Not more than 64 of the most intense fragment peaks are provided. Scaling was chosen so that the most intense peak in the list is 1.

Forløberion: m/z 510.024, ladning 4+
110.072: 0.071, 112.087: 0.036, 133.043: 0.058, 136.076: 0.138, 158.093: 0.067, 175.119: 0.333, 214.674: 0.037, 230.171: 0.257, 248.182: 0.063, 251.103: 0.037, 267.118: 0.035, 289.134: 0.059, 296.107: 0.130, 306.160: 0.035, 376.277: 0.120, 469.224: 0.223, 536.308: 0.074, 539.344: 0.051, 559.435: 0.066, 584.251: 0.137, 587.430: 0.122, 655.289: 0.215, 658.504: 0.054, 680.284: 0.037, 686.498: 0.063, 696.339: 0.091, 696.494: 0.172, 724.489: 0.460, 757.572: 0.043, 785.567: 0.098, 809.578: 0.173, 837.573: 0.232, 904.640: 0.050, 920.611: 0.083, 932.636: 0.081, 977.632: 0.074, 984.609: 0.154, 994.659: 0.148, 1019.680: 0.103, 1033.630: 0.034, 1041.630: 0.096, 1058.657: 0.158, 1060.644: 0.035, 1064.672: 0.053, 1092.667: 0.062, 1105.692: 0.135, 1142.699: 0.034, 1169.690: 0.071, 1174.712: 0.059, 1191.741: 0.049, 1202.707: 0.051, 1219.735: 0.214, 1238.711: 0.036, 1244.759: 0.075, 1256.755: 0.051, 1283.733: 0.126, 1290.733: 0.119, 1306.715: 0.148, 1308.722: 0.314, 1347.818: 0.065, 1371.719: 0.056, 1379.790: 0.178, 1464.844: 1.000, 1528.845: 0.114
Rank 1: [TMT6plex]-K[TMT6plex]HIM[Oxidation]GQNVADYMR (almost certain, 99%)
Mods: a TMT 6/10/11-plex tag on the N-terminus, a TMT 6/10/11-plex tag on K1 and oxidation on M4
Cleavages seen: 12 of 12
Protein: Large ribosomal subunit protein uL18 (RPL5, P46777)
Residues: 197-209
Species: Homo sapiens
Measured neutral mass: 2036.067 Da
Order not shown by the fragments: none
Peak assignments: 724.489 = b2+, 175.119 = y1+, 230.171 = intact tag, 837.573 = b3+, 469.224 = y3+, 655.289 = y5+, 1219.735 = b7-CH4SO+, 809.578 = a3+, 696.494 = a2+, 984.609 = b4+, 136.076 = imm(Y), 584.251 = y4+, 1105.692 = b6-CH4SO+, 1283.733 = b7+, 587.430 = b1+, 1041.630 = b5+, 920.611 = b4-CH4SO+, 977.632 = b5-CH4SO+, 110.072 = imm(H), 1169.690 = b6+, 158.093 = y1-NH3+, 559.435 = a1+, 289.134 = y2-NH3+, 112.087 = imm(R-NH3), 306.160 = y2+

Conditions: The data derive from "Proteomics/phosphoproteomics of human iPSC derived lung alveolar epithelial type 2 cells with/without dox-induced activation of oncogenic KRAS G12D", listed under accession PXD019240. Taxonomy: Homo sapiens. Conditions of this sample: strain: iPSC line with NKX2-1 GFP and SFTPC tdTomato reporters; material: iPSC-derived alveolar epithelial type 2 cells; genotype: doxycycline-inducible KRAS G12D in AAVS1; extract: whole proteome; tmt mix: doxycycline vs vehicle. The peptides come from proteins digested with trypsin. The mass spectrometer was Q Exactive HF-X. The software merged each recognised isotope cluster into one peak at charge 1.